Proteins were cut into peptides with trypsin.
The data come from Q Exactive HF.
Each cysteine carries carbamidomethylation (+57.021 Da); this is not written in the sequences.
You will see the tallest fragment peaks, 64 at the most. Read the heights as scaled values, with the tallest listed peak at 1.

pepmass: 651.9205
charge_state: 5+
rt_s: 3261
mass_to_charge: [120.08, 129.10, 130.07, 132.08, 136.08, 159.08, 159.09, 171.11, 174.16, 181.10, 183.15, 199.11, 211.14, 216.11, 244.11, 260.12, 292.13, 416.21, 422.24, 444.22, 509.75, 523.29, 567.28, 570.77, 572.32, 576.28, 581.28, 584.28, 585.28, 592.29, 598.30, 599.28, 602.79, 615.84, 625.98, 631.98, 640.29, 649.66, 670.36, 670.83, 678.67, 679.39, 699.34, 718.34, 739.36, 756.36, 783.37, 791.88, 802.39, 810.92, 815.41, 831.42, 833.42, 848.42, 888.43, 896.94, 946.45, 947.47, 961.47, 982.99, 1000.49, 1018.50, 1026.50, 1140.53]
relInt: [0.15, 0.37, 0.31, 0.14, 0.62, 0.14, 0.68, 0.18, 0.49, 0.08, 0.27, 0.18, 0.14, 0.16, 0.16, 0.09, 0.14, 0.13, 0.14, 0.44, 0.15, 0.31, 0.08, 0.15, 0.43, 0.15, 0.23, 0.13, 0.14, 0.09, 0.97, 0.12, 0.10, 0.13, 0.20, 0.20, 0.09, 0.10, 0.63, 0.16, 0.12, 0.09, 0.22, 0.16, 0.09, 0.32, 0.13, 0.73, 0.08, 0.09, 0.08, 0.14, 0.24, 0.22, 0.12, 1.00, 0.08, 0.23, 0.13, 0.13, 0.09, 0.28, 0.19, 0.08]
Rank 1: TPPAGVFYQGWSATPIANGSLGHDIHHPRGD 95%
Monoisotopic mass: 3254.5646 Da | Matched intensity: 75% | Bond coverage: 21 of 30 | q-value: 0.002 | Precursor neutral mass: 3254.566 Da | Order not shown by the fragments: T1-P2, P3-V6, S20-L21, G22-H23, P28-D31
Fragment matches: 120.08 (imm F); 136.08 (imm Y); 159.08 (SA internal); 159.09 (imm W); 171.11 (a2); 181.10 (b2-H2O); 183.15 (PI-CO internal); 199.11 (b2); 211.14 (PI internal); 216.11 (GW-CO internal); 244.11 (GW internal); 260.12 (SAT internal); 292.13 (YQ internal); 416.21 (y7^2); 422.24 (PPAGV internal); 444.22 (y4); 523.29 (b6); 570.77 (y10^2); 581.28 (y5); 598.30 (y17^3); 631.98 (y18^3); 670.36 (b7); 670.83 (y12^2); 699.34 (y13^2); 718.34 (y6); 756.36 (y14^2); 783.37 (y15-NH3^2); 791.88 (y15^2); 815.41 (b8-H2O); 831.42 (y7); 833.42 (b8); 848.42 (y16^2); 888.43 (y17-NH3^2); 896.94 (y17^2); 946.45 (y8); 947.47 (y18^2); 961.47 (b9); 982.99 (y19^2); 1000.49 (b10-H2O); 1018.50 (b10); 1026.50 (y20^2); 1140.53 (y10)